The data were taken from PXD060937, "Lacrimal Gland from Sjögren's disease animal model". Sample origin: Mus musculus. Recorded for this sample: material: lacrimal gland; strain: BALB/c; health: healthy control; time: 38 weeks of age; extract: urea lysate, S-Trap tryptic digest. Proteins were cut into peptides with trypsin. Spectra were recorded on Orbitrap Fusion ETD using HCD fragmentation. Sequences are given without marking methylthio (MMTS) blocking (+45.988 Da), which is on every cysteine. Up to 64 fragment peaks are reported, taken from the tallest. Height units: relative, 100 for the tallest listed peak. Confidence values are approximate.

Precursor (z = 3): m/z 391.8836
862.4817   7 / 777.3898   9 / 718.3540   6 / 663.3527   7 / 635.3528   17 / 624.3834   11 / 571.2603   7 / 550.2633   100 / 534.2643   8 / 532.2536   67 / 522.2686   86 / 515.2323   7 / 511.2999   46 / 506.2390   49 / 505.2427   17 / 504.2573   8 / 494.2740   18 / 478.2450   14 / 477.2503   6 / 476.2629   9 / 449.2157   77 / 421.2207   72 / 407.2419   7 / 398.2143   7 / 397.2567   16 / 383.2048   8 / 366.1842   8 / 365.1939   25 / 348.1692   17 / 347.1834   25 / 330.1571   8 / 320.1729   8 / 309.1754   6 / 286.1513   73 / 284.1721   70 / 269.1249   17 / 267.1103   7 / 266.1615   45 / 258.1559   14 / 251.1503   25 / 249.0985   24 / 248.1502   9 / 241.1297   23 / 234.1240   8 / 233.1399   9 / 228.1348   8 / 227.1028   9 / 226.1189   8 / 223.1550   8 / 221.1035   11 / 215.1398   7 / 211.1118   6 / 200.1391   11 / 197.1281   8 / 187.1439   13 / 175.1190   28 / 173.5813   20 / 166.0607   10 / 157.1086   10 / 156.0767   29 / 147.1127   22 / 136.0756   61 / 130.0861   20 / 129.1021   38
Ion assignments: 147.1127 = y1 +K, 284.1721 = y2 +H, 397.2567 = y3 +I, 511.2999 = y4 +N, 624.3834 = y5 +I, 286.1513 = b2 +RE, 449.2157 = b3 +Y, 550.2633 = b4 +T, 663.3527 = b5 +I, 777.3898 = b6 +N, 129.1021 = y1-H2O, 130.0861 = y1-NH3, 266.1615 = y2-H2O, 494.2740 = y4-NH3, 269.1249 = b2-NH3, 532.2536 = b4-H2O, 258.1559 = a2, 421.2207 = a3, 522.2686 = a4, 635.3528 = a5, 187.1439 = int. TI-CO, 197.1281 = int. TI-H2O, 200.1391 = int. IN-CO, 215.1398 = int. TI, 223.1550 = int. IH-CO, 228.1348 = int. IN, 251.1503 = int. IH, 365.1939 = int. NIH, 136.0756 = imm(Y)
Assignment: REYTINIHK
Est. probability: 99%
Alternative assignments: none
Modified residues: none
Elemental formula: C52H84N16O15
Calculated monoisotopic mass: 1172.6302 Da
Precursor mass error: -1.1 ppm
Share of listed intensity explained: 69%
Bonds covered: 7 of 8
Organism: Mus musculus
Precursor neutral mass: 1172.629 Da
Specificity: one end was not made by the enzyme